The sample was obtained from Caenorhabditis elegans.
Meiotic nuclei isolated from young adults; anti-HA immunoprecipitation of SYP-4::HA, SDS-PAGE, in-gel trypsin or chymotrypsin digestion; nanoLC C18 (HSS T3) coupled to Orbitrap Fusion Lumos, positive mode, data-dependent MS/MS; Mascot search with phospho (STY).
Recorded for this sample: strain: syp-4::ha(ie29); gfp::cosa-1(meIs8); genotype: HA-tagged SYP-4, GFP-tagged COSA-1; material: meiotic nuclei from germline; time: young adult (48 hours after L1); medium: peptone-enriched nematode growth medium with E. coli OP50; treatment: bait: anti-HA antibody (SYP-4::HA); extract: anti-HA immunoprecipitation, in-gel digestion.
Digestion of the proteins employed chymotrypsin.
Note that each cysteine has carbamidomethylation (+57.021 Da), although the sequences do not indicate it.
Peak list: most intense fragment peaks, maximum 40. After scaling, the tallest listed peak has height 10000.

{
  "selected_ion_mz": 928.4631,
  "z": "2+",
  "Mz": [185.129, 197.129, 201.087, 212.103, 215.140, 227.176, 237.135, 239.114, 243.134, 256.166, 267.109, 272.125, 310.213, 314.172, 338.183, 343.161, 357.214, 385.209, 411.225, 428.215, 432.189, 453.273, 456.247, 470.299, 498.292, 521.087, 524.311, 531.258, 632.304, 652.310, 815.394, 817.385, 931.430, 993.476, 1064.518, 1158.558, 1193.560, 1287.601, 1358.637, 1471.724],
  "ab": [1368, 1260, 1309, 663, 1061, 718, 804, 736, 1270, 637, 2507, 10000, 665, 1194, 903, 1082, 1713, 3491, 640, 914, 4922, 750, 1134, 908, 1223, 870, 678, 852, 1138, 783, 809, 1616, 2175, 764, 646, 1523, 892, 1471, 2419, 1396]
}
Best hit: AAEILAENINGQTVHEF
Reliability: 99%
Modifications: none
Molecular formula: C81H126N22O28
Precursor error: +0.2 ppm
Share of listed intensity explained: 80%
Cleavages seen: 10 of 16
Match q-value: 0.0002
Source protein: L-type lectin-like domain-containing protein (ile-2, Q22170)
Residues: 25-41
Organism: Caenorhabditis elegans
Observed mass: 1854.912 Da
Annotated peaks: 185.129 [int(LA)], 201.087 [int(AE)], 215.140 [int(EI-CO)], 227.176 [int(IL)], 237.135 [int(VH)], 239.114 [int(HE-CO)], 243.134 [int(EI)], 267.109 [int(HE)], 272.125 [b3], 314.172 [int(AEI)], 338.183 [int(TVH)], 357.214 [a4], 385.209 [b4], 428.215 [int(LAEN)], 432.189 [y3], 470.299 [a5], 498.292 [b5], 531.258 [y4], 632.304 [y5], 817.385 [y7], 931.430 [y8], 1158.558 [y10], 1287.601 [y11], 1358.637 [y12], 1471.724 [y13]